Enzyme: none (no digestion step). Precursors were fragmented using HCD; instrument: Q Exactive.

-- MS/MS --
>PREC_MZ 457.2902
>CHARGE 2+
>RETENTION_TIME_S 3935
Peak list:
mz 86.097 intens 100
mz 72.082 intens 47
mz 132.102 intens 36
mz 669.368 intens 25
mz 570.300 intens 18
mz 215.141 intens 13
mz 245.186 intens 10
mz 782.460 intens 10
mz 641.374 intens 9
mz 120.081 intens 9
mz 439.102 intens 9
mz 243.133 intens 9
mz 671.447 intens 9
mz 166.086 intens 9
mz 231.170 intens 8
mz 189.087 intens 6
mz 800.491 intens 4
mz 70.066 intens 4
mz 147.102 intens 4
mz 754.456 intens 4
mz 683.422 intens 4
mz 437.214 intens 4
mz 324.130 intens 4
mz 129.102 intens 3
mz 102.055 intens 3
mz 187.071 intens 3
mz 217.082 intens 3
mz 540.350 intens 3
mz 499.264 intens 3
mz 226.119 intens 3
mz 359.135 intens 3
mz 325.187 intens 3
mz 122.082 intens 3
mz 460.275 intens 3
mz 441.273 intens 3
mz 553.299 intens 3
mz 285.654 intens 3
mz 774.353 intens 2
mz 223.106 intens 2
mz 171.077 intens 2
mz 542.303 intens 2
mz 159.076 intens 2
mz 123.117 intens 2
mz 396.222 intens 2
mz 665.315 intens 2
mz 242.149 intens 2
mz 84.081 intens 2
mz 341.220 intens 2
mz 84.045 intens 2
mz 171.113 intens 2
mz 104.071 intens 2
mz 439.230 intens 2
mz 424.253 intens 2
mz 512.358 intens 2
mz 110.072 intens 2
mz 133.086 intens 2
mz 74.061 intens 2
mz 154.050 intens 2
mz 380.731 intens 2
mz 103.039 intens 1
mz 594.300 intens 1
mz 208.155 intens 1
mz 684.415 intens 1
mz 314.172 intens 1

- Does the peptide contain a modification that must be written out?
  No.

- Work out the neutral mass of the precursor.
  From (m/z − 1.00728) × 2 we get 912.566 Da.

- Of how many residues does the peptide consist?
  Residues: 8.

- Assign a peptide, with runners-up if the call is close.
  LEAKLQVL 90%; or LEAKLNLL 5%
The evidence is split between these peptides.

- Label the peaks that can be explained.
  y1: 132.102
y2: 231.170
y6: 671.447
y7: 800.491
b2: 243.133
b3: 314.172
b6: 683.422
y3-H2O: 341.220
b4-H2O: 424.253
a2: 215.141
LQ internal: 242.149
immonium V: 72.082
immonium E-H2O: 84.045
immonium K-NH3: 84.081
immonium L/I: 86.097
immonium E: 102.055